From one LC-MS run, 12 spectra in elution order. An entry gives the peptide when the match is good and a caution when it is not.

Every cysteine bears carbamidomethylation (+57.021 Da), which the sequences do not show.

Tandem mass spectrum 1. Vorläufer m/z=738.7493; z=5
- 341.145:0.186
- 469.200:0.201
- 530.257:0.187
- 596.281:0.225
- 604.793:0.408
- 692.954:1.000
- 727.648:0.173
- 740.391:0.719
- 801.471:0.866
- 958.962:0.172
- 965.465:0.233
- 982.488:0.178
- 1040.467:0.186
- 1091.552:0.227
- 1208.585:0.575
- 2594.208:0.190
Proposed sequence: NASN(deam)GARGGSATTAEQKQQNQFYAPENQPISMHR [35%] / N(deam)ASNGARGGSATTAEQKQQNQFYAPENQPISMHR [10%] / NASNGARGGSATTAEQKQQN(deam)QFYAPENQPISMHR [5%]
Measured neutral mass: 3688.710 Da
What each peak is under the best match: 341.145 int(PEN), 530.257 y4, 596.281 y10-NH3++, 604.793 y10++, 740.391 y6, 965.465 y8-NH3, 982.488 y8, 1208.585 y10

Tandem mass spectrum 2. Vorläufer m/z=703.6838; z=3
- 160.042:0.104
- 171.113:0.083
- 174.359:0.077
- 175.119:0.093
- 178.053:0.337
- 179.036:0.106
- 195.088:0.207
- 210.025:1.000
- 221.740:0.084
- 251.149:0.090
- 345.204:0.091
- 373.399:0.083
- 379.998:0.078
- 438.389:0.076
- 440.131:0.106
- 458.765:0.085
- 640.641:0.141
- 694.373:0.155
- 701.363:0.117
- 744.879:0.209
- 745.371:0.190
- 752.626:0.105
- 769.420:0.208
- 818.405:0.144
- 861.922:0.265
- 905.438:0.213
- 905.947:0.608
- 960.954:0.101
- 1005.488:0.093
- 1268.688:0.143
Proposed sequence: VAQSSFSSNGEVPETLRGSR selected as M+1 [90%]
Measured neutral mass: 2108.030 Da (M+1 peak)
What each peak is: 171.113 b2, 175.119 y1, 345.204 y6++, 701.363 y13++, 744.879 y14++, 818.405 y15++, 861.922 y16++, 905.438 y17++, 905.947 y17++ isotope, 960.954 y18-NH3++

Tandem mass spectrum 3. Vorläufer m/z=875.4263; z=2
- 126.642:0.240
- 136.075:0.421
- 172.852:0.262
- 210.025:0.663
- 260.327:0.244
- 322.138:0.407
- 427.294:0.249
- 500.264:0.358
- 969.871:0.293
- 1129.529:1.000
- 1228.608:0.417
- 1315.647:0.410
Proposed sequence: TGYLSVN(deam)EEGAKPMPR [75%]
Measured neutral mass: 1748.838 Da
What each peak is: 136.075 Imm-Y, 322.138 b3, 500.264 y4, 1129.529 y10, 1228.608 y11, 1315.647 y12

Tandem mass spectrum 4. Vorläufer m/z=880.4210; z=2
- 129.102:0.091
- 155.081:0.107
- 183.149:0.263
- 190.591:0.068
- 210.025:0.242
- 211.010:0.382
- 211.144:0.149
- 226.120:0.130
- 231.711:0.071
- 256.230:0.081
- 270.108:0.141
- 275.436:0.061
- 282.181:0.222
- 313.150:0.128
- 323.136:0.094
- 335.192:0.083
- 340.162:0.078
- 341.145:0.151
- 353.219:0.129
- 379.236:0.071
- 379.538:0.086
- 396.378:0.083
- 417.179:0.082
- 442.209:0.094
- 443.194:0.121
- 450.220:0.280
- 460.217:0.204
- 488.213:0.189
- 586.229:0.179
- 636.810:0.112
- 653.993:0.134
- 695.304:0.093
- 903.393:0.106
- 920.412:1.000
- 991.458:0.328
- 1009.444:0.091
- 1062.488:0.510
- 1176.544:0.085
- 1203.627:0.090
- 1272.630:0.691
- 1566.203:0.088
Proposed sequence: FDGPAPIAAPQNMN(deam)STK [95%]
Precursor error: +1.6 ppm; Measured neutral mass: 1758.827 Da
What each peak is: 129.102 y1-H2O, 155.081 int(GP), 183.149 int(PI-CO), 211.144 int(PI), 226.120 int(PQ), 270.108 int(DGP), 282.181 int(API), 335.192 y3, 340.162 int(PQN), 341.145 int(DGPA), 353.219 int(APIA), 379.236 int(PAPI), 417.179 b4, 450.220 y4, 460.217 a5, 488.213 b5, 586.229 int(PQNMN(deam)), 636.810 y12++, 695.304 y6, 903.393 y8-NH3, 920.412 y8, 991.458 y9, 1062.488 y10, 1272.630 y12

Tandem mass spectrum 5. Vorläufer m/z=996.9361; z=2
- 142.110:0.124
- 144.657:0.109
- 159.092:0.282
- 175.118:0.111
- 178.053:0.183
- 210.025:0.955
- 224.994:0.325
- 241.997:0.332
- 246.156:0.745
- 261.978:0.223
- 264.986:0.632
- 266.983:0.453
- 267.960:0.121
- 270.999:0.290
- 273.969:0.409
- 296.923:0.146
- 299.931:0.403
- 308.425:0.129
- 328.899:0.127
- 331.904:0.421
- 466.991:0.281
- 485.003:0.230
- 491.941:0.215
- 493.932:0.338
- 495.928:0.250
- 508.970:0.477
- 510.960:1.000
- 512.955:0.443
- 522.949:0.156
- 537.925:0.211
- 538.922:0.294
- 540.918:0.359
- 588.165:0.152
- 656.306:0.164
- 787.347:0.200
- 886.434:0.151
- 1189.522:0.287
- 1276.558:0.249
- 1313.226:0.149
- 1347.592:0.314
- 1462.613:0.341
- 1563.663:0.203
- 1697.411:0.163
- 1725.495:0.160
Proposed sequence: GVSWTDASSTDVMHTGN(deam)AR [98%]
Precursor error: -3.3 ppm; Measured neutral mass: 1991.858 Da
What each peak is: 159.092 Imm-W, 175.118 y1, 246.156 y2, 656.306 y6, 787.347 y7, 1189.522 y11, 1276.558 y12, 1347.592 y13, 1462.613 y14, 1563.663 y15

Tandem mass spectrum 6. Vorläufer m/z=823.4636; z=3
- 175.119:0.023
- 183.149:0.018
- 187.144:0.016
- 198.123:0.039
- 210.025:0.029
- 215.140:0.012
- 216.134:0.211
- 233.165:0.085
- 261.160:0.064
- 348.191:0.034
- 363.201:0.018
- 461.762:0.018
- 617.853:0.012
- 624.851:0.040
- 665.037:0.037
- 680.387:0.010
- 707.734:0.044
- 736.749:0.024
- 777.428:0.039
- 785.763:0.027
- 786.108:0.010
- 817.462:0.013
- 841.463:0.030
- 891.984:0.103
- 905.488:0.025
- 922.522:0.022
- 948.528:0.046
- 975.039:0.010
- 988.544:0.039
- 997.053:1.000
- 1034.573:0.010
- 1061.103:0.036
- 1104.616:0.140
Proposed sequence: LFSKPITQGYVAQLPQPAPTRR [90%]
Precursor error: -0.4 ppm; Protein's organism: Trypanosoma cruzi; Measured neutral mass: 2467.369 Da; Termini: one end was not made by the enzyme
What each peak is: 175.119 y1, 187.144 int(IT-CO), 198.123 int(SK-H2O), 215.140 int(IT), 216.134 int(SK), 233.165 a2, 261.160 b2, 348.191 b3, 363.201 int(FSK), 461.762 y8++, 680.387 y6-NH3, 707.734 y19+++, 736.749 y20+++, 777.428 y14++, 817.462 prec-H2O+++, 841.463 y15++, 891.984 y16++, 905.488 y8-NH3, 922.522 y8, 948.528 y17++, 988.544 y18-NH3++, 997.053 y18++, 1061.103 y19++, 1104.616 y20++

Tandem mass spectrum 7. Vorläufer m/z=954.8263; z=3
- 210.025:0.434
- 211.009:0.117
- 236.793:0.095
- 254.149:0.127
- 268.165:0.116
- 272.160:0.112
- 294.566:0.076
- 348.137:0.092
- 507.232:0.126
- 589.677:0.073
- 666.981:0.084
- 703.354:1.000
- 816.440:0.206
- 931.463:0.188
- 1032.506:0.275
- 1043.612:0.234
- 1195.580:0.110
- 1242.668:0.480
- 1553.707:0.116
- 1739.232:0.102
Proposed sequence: VATVAATSKLTPAVNENYTDIPVSNMR [90%]
Precursor error: -0.8 ppm; Measured neutral mass: 2861.457 Da; Termini: one end was not made by the enzyme
What each peak is: 254.149 b3-H2O, 268.165 int(PAV), 272.160 b3, 507.232 y4, 703.354 y6, 816.440 y7, 931.463 y8, 1032.506 y9, 1043.612 b11, 1195.580 y10

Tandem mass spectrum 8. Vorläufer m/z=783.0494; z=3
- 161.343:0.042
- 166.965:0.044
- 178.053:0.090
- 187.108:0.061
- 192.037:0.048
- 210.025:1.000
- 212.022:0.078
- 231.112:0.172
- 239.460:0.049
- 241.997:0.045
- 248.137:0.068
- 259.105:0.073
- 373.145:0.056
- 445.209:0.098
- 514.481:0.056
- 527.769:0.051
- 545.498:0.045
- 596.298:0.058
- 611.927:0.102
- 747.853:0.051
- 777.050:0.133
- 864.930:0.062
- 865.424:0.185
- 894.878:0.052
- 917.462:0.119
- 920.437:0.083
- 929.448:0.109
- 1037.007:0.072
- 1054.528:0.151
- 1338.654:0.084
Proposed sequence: QFDVQYNIFHHDAVETLNR selected as M+1 [85%]
Measured neutral mass: 2346.126 Da (M+1 peak)
What each peak is: 248.137 a2, 259.105 b2-NH3, 373.145 b3-H2O, 527.769 y9++, 596.298 y10++, 777.050 prec-NH3+++, 864.930 y14++, 917.462 y8, 920.437 y15-NH3++, 1054.528 y9, 1338.654 y11

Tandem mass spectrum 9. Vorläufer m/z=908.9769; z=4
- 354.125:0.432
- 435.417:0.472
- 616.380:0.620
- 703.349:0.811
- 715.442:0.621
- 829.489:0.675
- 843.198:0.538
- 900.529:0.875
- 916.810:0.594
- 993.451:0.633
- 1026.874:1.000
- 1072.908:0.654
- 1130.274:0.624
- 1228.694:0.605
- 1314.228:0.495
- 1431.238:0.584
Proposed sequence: FPTAHAFLTRPYSTESSKGPIDGASLANVIAEKR selected as M+1 [60%]
Measured neutral mass: 3631.878 Da (M+1 peak)
What each peak is: 616.380 y5, 715.442 y6, 829.489 y7, 900.529 y8, 1026.874 y29+++, 1228.694 y12

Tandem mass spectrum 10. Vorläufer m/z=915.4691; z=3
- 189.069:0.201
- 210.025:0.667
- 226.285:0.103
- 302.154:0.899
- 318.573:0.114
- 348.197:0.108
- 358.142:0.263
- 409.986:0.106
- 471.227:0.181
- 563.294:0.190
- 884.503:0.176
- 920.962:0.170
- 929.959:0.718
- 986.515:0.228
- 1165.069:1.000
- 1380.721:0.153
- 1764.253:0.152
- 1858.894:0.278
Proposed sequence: GMLLPMEIPHEDKSGHSPGPFPTLR selected as M+1 [90%]
Measured neutral mass: 2743.385 Da (M+1 peak)
What each peak is: 189.069 b2, 302.154 b3, 358.142 int(PME), 471.227 int(LPME), 884.503 y8, 920.962 y17-H2O++, 929.959 y17++, 986.515 y18++, 1165.069 y21++, 1380.721 y13, 1858.894 y17

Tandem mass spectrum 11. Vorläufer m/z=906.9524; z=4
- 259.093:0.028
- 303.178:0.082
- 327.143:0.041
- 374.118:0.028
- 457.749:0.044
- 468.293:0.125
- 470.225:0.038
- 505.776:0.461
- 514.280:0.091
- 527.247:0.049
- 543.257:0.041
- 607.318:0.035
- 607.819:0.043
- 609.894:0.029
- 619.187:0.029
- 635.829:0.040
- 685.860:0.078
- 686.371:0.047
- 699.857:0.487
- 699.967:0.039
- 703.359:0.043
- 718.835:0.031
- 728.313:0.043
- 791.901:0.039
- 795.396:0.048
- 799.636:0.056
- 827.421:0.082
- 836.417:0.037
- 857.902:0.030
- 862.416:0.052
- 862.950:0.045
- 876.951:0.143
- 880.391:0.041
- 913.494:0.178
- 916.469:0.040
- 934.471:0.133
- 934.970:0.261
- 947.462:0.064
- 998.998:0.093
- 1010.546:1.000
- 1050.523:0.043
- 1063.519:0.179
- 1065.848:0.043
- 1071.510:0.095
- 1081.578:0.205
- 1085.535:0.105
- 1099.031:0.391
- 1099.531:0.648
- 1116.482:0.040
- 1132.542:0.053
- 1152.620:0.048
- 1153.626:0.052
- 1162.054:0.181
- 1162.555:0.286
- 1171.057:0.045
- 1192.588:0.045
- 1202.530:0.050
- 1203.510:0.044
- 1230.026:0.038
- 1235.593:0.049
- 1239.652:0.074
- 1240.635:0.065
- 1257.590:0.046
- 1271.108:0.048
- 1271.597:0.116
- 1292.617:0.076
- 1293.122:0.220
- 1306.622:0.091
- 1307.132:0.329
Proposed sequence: KSLLDTGNEGTSDVHAETSNLLTSAPTALASGTAHR selected as M+2 [25%]
Measured neutral mass: 3623.780 Da (M+2 peak)
What each peak is: 795.396 b23+++, 836.417 y25+++, 1081.578 y11, 1085.535 b21++, 1099.531 b11-NH3, 1152.620 y12, 1153.626 y12 isotope, 1192.588 b23++, 1239.652 y13

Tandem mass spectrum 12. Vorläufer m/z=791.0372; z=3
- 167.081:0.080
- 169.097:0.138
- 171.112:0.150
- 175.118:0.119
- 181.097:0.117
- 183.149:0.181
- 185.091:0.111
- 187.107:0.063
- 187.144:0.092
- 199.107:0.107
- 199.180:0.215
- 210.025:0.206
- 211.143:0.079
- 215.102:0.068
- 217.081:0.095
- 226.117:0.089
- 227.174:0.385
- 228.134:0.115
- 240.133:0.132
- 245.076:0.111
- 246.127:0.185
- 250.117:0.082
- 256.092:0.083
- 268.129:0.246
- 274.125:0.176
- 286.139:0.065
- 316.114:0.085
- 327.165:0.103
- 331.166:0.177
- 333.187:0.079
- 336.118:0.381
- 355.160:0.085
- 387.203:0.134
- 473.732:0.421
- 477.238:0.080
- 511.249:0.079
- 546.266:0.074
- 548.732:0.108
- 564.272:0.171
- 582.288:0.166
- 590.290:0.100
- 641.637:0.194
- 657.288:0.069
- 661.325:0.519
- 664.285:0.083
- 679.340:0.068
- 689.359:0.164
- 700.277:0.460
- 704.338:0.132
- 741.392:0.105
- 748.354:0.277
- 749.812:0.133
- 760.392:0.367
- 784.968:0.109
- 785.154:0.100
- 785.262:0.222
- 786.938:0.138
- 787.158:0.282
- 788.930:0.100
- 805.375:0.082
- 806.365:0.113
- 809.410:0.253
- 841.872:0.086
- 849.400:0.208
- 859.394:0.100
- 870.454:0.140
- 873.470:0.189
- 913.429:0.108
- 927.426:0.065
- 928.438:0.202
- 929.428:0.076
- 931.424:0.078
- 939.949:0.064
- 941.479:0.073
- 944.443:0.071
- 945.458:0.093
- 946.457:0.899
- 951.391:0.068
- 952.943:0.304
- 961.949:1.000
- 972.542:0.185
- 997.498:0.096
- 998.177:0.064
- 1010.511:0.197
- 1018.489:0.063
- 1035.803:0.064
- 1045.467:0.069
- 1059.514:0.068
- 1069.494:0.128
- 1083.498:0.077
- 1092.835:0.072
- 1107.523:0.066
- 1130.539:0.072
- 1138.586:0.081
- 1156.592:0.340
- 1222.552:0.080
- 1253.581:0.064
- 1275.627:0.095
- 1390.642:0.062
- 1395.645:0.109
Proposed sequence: none found
Measured neutral mass: 2370.090 Da

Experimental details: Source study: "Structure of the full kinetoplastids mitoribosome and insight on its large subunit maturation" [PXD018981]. Organisms in this study: Leishmania tarentolae and Trypanosoma cruzi cruzi. Protease: trypsin. Tandem mass spectra were obtained on Q Exactive.